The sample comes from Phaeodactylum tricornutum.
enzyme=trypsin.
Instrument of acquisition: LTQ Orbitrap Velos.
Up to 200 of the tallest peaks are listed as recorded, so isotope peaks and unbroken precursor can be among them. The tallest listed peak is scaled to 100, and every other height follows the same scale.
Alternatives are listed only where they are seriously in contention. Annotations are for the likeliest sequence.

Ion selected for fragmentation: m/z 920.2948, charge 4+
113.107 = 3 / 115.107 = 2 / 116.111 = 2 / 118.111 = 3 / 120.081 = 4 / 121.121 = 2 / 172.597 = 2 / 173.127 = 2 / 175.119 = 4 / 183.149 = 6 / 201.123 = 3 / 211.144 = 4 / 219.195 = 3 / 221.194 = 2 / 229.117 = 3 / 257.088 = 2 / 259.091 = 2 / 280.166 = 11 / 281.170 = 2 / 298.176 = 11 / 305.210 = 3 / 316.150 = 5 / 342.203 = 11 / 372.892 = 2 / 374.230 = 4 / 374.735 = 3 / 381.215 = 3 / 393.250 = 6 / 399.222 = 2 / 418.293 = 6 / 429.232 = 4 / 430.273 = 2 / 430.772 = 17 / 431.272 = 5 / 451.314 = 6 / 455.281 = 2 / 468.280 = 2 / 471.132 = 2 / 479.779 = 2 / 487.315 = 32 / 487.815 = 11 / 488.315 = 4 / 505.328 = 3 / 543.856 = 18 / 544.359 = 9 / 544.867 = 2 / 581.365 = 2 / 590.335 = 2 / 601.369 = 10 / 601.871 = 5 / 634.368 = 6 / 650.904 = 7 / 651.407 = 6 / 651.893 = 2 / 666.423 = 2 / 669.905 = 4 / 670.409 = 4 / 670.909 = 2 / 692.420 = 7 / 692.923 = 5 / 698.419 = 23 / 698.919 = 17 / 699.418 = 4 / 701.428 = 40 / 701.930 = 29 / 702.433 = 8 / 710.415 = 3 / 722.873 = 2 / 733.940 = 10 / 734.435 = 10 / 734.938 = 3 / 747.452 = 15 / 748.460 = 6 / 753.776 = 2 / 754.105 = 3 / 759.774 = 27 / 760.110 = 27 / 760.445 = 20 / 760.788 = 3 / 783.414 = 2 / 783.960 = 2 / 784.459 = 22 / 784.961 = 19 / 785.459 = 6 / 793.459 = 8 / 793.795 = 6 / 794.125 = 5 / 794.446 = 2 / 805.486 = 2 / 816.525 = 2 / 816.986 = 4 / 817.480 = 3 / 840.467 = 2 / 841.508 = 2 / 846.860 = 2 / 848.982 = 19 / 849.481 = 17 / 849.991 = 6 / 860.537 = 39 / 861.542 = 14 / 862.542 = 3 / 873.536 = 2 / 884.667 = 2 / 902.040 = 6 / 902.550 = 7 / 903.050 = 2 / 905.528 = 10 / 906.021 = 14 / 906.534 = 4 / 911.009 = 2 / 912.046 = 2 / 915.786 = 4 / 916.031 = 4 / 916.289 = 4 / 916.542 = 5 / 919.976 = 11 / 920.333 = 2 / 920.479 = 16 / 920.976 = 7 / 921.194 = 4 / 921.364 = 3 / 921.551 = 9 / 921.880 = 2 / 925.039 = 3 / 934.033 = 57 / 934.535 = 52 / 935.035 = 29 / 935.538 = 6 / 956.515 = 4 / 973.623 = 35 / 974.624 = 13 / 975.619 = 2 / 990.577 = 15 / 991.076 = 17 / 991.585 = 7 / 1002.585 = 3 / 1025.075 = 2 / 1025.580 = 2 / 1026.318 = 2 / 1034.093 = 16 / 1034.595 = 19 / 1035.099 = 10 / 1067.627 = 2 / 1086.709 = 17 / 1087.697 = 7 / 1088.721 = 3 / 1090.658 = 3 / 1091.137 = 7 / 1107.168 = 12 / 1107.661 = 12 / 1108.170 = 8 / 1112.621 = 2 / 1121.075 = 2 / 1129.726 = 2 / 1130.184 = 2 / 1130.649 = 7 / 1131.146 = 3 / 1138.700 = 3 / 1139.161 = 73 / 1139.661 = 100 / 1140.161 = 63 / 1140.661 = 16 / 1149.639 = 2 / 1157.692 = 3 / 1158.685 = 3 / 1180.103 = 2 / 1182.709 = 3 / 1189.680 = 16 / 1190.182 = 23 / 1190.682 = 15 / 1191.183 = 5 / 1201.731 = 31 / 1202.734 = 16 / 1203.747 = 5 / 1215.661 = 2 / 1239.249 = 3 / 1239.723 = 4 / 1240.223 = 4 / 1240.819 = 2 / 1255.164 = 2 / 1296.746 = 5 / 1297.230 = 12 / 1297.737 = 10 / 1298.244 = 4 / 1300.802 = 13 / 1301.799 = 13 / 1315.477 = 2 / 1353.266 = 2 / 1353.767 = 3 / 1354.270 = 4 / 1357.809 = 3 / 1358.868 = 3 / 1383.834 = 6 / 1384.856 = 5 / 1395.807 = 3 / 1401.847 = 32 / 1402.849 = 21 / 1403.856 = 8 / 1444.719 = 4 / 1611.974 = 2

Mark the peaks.
- tag reporter, 113.107
- tag reporter, 115.107
- tag reporter, 116.111
- tag reporter, 118.111
- tag reporter, 121.121
- internal VT-28, 173.127
- y1, 175.119
- internal PL-28, 183.149
- internal VT, 201.123
- internal PL, 211.144
- internal LD, 229.117
- internal VTP-18, 280.166
- internal VTP-18 13C, 281.170
- internal VTP, 298.176
- tag ion, 305.210
- internal DVT, 316.150
- internal LLD, 342.203
- internal TPLS, 399.222
- b1, 418.293
- internal LDVT, 429.232
- internal PLSLG, 468.280
- b2-18, 487.315
- b2-18 13C, 488.315
- b2, 505.328
- internal PLSLGL, 581.365
- b3, 634.368
- y9^2, 669.905
- y9^2 13C, 670.409
- y9^2 13C2, 670.909
- y10^2, 698.419
- y10^2 13C, 698.919
- y10^2 13C2, 699.418
- y11^2, 733.940
- y11^2 13C, 734.435
- y11^2 13C2, 734.938
- b4, 747.452
- b4 13C, 748.460
- y19^3, 759.774
- y19^3 13C, 760.110
- y19^3 13C2, 760.445
- y12^2, 784.459
- y12^2 13C, 784.961
- y12^2 13C2, 785.459
- y20^3, 793.459
- y20^3 13C, 793.795
- y20^3 13C2, 794.125
- y13-64^2, 816.986
- y13-17^2, 840.467
- y13^2, 848.982
- y13^2 13C, 849.481
- b5, 860.537
- b5 13C, 861.542
- b5 13C2, 862.542
- y15-64^2, 902.040
- y14^2, 905.528
- precursor-18^4, 915.786
- precursor-17^4, 916.031
- precursor-17^4 13C, 916.289
- precursor-17^4 13C2, 916.542
- y15-18^2, 925.039
- y15^2, 934.033
- y15^2 13C, 934.535
- y15^2 13C2, 935.035
- y15^2 13C3, 935.538
- b6, 973.623
- b6 13C, 974.624
- b6 13C2, 975.619
- y16^2, 990.577
- y16^2 13C, 991.076
- y16^2 13C2, 991.585
- y17-18^2, 1025.075
- y17-18^2 13C, 1025.580
- y17^2, 1034.093
- y17^2 13C, 1034.595
- y17^2 13C2, 1035.099
- b7, 1086.709
- y19-17^2, 1130.649
- y19-17^2 13C, 1131.146
- y19^2, 1139.161
- y19^2 13C, 1139.661
- y19^2 13C2, 1140.161
- y19^2 13C3, 1140.661
- y7, 1182.709
- y20^2, 1189.680
- y20^2 13C, 1190.182
- y20^2 13C2, 1190.682
- y20^2 13C3, 1191.183
- b8, 1201.731
- b8 13C, 1202.734
- b8 13C2, 1203.747
- y22^2, 1296.746
- b9, 1300.802
- b9 13C, 1301.799
- y23^2, 1353.266
- y23^2 13C, 1353.767
- y23^2 13C2, 1354.270
- b10-18, 1383.834
- b10, 1401.847
- b10 13C, 1402.849
- b10 13C2, 1403.856
- b12, 1611.974

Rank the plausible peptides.
[iTRAQ8plex]-LSELLLLDVTPLSLGLETAGGVM[Oxidation]TTLIK[iTRAQ8plex]R
Assignment confidence: confident

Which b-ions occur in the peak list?
b1, b2, b3, b4, b5, b6, b7, b8, b9, b10 and b12.

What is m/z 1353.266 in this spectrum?
The annotation at m/z 1353.266 is y23^2, which stands for the last 23 residues (LDVTPLSLGLETAGGVMTTLIKR), charge 2+.